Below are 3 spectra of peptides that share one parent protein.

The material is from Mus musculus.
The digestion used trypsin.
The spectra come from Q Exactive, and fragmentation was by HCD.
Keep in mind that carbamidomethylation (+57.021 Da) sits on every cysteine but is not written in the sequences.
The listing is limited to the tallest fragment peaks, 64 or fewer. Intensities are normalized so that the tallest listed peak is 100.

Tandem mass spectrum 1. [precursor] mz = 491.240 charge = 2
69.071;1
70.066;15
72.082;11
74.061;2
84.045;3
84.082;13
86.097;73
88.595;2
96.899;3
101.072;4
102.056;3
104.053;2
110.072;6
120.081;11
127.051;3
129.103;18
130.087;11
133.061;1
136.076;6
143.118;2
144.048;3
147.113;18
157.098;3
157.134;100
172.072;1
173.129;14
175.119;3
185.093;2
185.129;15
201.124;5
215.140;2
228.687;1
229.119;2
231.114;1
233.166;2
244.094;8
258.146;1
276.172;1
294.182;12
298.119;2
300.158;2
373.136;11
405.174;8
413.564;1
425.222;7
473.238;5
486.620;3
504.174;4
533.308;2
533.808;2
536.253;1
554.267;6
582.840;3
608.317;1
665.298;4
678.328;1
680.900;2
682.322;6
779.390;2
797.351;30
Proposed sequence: AIDQEMFK
Conf.: near certain, 99%
Alternatives: none close
Interpreted peaks: 84.045 immonium E-H2O | 84.082 immonium K-NH3 | 86.097 immonium L/I | 101.072 immonium Q | 102.056 immonium E | 104.053 immonium M | 120.081 immonium F | 129.103 y1-H2O+ | 130.087 y1-NH3+ | 147.113 y1+ | 157.134 a2+ | 185.129 b2+ | 201.124 internal ID-CO | 229.119 internal ID | 244.094 internal DQ | 276.172 y2-H2O+ | 294.182 y2+ | 300.158 b3+ | 373.136 internal DQE | 425.222 y3+ | 504.174 internal DQEM | 536.253 y4-H2O+ | 554.267 y4+ | 665.298 y5-NH3+ | 682.322 y5+ | 797.351 y6+

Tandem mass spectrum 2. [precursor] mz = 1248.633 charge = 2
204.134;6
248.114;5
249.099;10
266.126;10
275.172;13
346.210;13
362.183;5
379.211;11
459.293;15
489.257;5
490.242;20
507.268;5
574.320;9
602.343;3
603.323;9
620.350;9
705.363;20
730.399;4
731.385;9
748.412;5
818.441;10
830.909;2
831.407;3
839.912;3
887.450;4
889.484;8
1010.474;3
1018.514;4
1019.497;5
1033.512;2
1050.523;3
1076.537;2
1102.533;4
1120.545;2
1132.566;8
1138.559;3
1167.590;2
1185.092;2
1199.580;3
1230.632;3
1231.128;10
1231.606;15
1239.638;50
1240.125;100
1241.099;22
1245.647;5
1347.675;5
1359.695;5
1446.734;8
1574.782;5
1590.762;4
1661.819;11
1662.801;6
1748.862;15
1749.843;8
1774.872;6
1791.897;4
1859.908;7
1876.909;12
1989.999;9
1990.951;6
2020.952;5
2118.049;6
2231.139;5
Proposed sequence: QHLQIQSSQSNLNEAIMDLAAGK
Conf.: near certain, 99%
Alternatives: none close
Interpreted peaks: 204.134 y2+ | 248.114 b2-H2O+ | 249.099 b2-NH3+ | 266.126 b2+ | 275.172 y3+ | 346.210 y4+ | 362.183 b3-NH3+ | 379.211 b3+ | 459.293 y5+ | 489.257 b4-H2O+ | 490.242 b4-NH3+ | 507.268 b4+ | 574.320 y6+ | 602.343 b5-H2O+ | 603.323 b5-NH3+ | 620.350 b5+ | 705.363 y7+ | 730.399 b6-H2O+ | 731.385 b6-NH3+ | 748.412 b6+ | 818.441 y8+ | 830.909 b15-H2O++ | 831.407 y16++ | 839.912 b15++ | 887.450 b16-H2O++ | 889.484 y9+ | 1010.474 b18-H2O++ | 1018.514 y10+ | 1019.497 b18++ | 1033.512 b9-NH3+ | 1050.523 b9+ | 1102.533 b20-H2O++ | 1120.545 b10-NH3+ | 1132.566 y11+ | 1138.559 b21-NH3++ | 1239.638 precursor-H2O++ | 1240.125 precursor-NH3++ | 1245.647 y12+ | 1347.675 b12-NH3+ | 1359.695 y13+ | 1446.734 y14+ | 1574.782 y15+ | 1590.762 b14-NH3+ | 1661.819 y16+ | 1748.862 y17+ | 1774.872 b16-NH3+ | 1791.897 b16+ | 1859.908 y18-NH3+ | 1876.909 y18+ | 1989.999 y19+ | 2020.952 b18-NH3+ | 2118.049 y20+ | 2231.139 y21+

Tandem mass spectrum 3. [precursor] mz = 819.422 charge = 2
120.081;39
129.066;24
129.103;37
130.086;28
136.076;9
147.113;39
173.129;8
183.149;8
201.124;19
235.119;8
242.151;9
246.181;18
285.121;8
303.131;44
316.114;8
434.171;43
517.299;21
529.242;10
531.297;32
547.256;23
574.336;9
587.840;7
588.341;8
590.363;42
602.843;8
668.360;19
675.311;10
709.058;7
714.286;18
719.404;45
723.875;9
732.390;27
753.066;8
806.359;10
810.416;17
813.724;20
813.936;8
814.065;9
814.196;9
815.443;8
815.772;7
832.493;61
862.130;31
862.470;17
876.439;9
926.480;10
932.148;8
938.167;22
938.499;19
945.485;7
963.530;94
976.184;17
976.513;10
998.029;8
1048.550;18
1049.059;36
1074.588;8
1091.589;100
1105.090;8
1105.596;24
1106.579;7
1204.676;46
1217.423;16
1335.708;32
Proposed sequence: SSQMLQMLESSLRK
Conf.: near certain, 99%
Alternatives: none close
Interpreted peaks: 129.103 y1-H2O+ | 130.086 y1-NH3+ | 147.113 y1+ | 173.129 internal SL-CO | 201.124 internal SL | 242.151 internal LQ | 285.121 b3-H2O+ | 303.131 b3+ | 434.171 b4+ | 529.242 b5-H2O+ | 547.256 b5+ | 590.363 y5+ | 602.843 y10++ | 668.360 y11++ | 675.311 b6+ | 719.404 y6+ | 723.875 y12-NH3++ | 732.390 y12++ | 806.359 b7+ | 810.416 precursor-H2O++ | 832.493 y7+ | 963.530 y8+ | 1091.589 y9+ | 1204.676 y10+ | 1335.708 y11+

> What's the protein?
Glycine N-acyltransferase-like protein (Gm4952, Q5FW57).

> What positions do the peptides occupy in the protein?
SSQMLQMLESSLRK (6-19), QHLQIQSSQSNLNEAIMDLAAGK (99-121), AIDQEMFK (162-169).

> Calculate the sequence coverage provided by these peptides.
The covered part amounts to 45 of 296 residues (15%).